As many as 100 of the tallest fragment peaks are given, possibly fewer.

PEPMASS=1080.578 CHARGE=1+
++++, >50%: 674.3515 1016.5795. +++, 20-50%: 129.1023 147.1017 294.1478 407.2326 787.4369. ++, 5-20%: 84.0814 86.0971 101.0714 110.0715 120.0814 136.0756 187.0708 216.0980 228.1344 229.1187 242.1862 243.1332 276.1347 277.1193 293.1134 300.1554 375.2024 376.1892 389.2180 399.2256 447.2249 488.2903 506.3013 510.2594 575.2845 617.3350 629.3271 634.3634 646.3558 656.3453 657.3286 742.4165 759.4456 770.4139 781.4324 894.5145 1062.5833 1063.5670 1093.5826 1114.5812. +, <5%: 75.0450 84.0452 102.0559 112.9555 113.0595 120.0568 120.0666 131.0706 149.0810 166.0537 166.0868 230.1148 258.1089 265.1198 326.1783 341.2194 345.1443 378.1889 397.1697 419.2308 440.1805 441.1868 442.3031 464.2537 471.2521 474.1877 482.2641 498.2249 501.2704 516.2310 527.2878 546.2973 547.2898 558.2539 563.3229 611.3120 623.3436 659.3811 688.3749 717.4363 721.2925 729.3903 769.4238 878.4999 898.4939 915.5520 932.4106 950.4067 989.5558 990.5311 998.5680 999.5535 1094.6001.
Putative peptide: GELFQVLKM[Oxidation] (99%)
PTMs: oxidation on M9; Monoisotopic mass: 1079.5685 Da; Intensity explained: 58%; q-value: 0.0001; Neutral mass: 1079.571 Da; Stretches of unproven order: G1-E2
Marked peaks: 166.0537 -> y1, 294.1478 -> y2, 407.2326 -> y3, 506.3013 -> y4, 634.3634 -> y5, 781.4324 -> y6, 894.5145 -> y7, 187.0708 -> b2, 300.1554 -> b3, 447.2249 -> b4, 575.2845 -> b5, 674.3515 -> b6, 787.4369 -> b7, 442.3031 -> y4-CH4SO, 488.2903 -> y4-H2O, 617.3350 -> y5-NH3, 717.4363 -> y6-CH4SO, 558.2539 -> b5-NH3, 656.3453 -> b6-H2O, 657.3286 -> b6-NH3, 769.4238 -> b7-H2O, 770.4139 -> b7-NH3, 419.2308 -> a4, 547.2898 -> a5, 646.3558 -> a6, 759.4456 -> a7, 1016.5795 -> parent-CH4SO, 341.2194 -> int(QVL), 375.2024 -> int(FQV), 389.2180 -> int(LFQ), 84.0452 -> immonium E-H2O, 84.0814 -> immonium K-NH3, 86.0971 -> immonium L/I, 101.0714 -> immonium Q, 102.0559 -> immonium E, 120.0814 -> immonium F

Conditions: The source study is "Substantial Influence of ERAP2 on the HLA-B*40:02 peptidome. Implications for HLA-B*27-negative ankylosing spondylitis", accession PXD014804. Material from Homo sapiens was analysed. Conditions of this sample: strain: HMy2.C1R transfected with HLA-B*40:02; material: B lymphoblastoid cells; extract: HLA class I-bound peptides (W6/32 immunoaffinity, acid elution). Undigested sample; no protease applied. For these measurements the instrument was Q Exactive and fragmentation was done by HCD.